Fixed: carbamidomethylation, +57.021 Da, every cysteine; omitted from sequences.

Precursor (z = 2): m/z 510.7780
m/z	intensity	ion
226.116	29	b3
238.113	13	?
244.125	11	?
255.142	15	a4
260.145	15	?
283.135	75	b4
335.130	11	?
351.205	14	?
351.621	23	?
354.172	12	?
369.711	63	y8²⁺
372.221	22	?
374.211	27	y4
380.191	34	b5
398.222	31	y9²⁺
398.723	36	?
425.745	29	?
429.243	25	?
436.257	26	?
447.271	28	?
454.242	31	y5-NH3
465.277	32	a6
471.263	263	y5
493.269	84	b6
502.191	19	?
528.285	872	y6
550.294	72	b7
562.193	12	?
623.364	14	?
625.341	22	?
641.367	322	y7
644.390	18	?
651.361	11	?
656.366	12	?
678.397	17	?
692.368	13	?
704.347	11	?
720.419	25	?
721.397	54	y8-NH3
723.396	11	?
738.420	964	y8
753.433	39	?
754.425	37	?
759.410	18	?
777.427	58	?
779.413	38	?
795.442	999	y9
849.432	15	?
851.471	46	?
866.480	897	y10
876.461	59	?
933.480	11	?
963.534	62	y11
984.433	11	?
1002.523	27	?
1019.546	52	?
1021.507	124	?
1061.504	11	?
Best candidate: GPAGPIGPAGAR (99%)
Mods: none | Theoretical neutral mass: 1019.5512 Da | Backbone bonds with an ion: 8 of 11 | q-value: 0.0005 | Precursor neutral mass: 1019.541 Da | Termini: one end was not made by the enzyme | Order not shown by the fragments: A9-R12

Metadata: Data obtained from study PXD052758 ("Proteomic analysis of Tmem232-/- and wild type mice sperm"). The sample was prepared from Mus musculus. Conditions of this sample: material: sperm from caudal epididymis; time: 8 weeks old; multiplexed genotypes: Tmem232 knockout and wild type. Proteins were proteolysed with trypsin. Spectrometer: timsTOF Pro. Peaks come from MaxQuant's processed lists, in which most multiply charged fragments are given as 1+.